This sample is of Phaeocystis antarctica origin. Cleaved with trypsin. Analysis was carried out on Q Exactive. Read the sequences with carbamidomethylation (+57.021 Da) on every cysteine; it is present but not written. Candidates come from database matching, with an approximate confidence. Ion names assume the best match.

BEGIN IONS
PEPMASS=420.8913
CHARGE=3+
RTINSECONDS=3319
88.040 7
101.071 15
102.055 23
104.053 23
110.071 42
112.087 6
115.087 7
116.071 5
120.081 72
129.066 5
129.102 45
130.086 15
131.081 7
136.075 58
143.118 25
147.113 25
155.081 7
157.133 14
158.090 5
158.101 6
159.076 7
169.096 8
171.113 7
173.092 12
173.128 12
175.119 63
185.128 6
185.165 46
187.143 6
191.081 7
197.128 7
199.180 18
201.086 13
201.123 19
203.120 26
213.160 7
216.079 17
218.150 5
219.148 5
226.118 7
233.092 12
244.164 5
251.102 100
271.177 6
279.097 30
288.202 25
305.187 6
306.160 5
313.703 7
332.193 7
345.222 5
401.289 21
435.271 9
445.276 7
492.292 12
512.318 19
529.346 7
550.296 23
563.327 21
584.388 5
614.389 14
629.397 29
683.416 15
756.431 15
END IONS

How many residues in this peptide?
The peptide has 11 residues.

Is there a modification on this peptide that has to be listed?
Negative.

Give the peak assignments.
175.119 [y1], 288.202 [y2], 401.289 [y3], 529.346 [y4], 313.703 [y5(2+)], 683.416 [y6], 279.097 [b2], 158.090 [y1-NH3], 271.177 [y2-NH3], 512.318 [y4-NH3], 305.187 [y5-NH3(2+)], 88.040 [a1], 251.102 [a2], 101.071 [immonium Q], 102.055 [immonium E], 112.087 [immonium R-NH3], 136.075 [immonium Y]

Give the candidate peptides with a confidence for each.
DYVAEGPQILR, probability 0.99

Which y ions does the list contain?
y1, y2, y3, y4, y5 and y6.

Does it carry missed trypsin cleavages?
No missed sites.